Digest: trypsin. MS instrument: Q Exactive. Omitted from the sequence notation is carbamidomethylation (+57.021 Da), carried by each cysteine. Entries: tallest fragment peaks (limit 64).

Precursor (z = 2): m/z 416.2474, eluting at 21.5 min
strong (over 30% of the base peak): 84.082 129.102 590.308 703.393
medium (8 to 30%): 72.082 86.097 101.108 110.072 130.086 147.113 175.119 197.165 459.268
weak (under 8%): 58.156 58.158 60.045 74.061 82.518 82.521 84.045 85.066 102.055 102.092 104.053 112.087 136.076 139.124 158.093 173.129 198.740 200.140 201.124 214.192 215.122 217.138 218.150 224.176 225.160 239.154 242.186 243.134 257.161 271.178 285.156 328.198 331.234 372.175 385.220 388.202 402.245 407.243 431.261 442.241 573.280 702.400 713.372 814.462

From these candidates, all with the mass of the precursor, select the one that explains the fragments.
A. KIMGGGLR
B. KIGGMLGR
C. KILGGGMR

Pick A, KIMGGGLR. The b and y ion matches total 6 for A, 4 for B and 4 for C.

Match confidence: 99%
Peaks accounted for: imm K-NH3 at 84.082, imm L/I at 86.097, a1 at 101.108, imm M at 104.053, imm R-NH3 at 112.087, y1-NH3 at 158.093, y1 at 175.119, a2 at 214.192, b2-H2O at 224.176, b2-NH3 at 225.160, b2 at 242.186, y2-NH3 at 271.178, int GGGL at 285.156, y3-NH3 at 328.198, y4-NH3 at 385.220, y4 at 402.245, p-H2O^2+ at 407.243, y5-NH3 at 442.241, y5 at 459.268, y6-NH3 at 573.280, y6 at 590.308, y7 at 703.393